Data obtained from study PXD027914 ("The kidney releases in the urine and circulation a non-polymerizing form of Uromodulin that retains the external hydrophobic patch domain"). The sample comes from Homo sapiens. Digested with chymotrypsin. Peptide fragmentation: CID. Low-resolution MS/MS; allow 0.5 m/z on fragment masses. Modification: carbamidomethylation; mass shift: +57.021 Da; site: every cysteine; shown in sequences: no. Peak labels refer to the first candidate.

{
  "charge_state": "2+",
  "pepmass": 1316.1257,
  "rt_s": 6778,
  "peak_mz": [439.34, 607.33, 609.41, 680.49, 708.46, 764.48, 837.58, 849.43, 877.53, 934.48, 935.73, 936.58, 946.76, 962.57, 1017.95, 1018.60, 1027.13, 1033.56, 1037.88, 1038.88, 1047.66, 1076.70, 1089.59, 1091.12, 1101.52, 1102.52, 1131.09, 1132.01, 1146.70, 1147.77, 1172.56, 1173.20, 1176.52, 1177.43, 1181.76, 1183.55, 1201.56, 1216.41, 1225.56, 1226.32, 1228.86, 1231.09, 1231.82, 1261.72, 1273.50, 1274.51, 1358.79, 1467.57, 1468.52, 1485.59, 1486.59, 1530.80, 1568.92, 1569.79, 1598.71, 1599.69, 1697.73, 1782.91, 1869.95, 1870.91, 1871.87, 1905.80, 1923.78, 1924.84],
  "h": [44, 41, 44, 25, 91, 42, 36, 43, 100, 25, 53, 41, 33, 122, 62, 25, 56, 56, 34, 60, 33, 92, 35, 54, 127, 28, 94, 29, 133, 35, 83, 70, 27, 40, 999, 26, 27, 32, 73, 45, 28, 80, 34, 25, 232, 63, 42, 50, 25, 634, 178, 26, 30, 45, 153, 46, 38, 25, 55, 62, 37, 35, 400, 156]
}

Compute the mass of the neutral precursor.
With 1.00728 as the proton mass, (m/z − 1.00728) × 2 = 2630.237 Da.

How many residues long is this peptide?
23 residues long.

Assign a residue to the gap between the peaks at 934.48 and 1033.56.
The two peaks differ by 99.08; this matches valine (V), residue mass 99.07.

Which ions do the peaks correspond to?
607.33: y4 | 1101.52: y8 | 1216.41: y9 | 1273.50: y10 | 1485.59: y12 | 1598.71: y13 | 1697.73: y14 | 1923.78: y16 | 962.57: y16²⁺ | 1027.13: y17²⁺ | 1076.70: y18²⁺ | 1181.76: y20²⁺ | 1231.09: y21²⁺ | 708.46: b7 | 934.48: b9 | 1033.56: b10 | 1146.70: b11 | 1358.79: b13 | 1530.80: b15 | 1782.91: b17 | 1467.57: y12-H2O | 1905.80: y16-H2O | 1017.95: y17-H2O²⁺ | 1172.56: y20-H2O²⁺ | 680.49: a7 | 1102.52: y8 M+1 | 1147.77: b11 M+1 | 1274.51: y10 M+1 | 1486.59: y12 M+1 | 1599.69: y13 M+1 | 1924.84: y16 M+1

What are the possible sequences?
  GLVPIVEPEVIPDGDHDLEHCQY: 0.99

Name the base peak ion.
The peak at m/z 1181.76 is assigned to y20²⁺, which represents the last 20 residues (PIVEPEVIPDGDHDLEHCQY), charge 2+.

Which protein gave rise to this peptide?
Fructose-bisphosphate aldolase B (ALDOB, P05062), residues 182 to 204.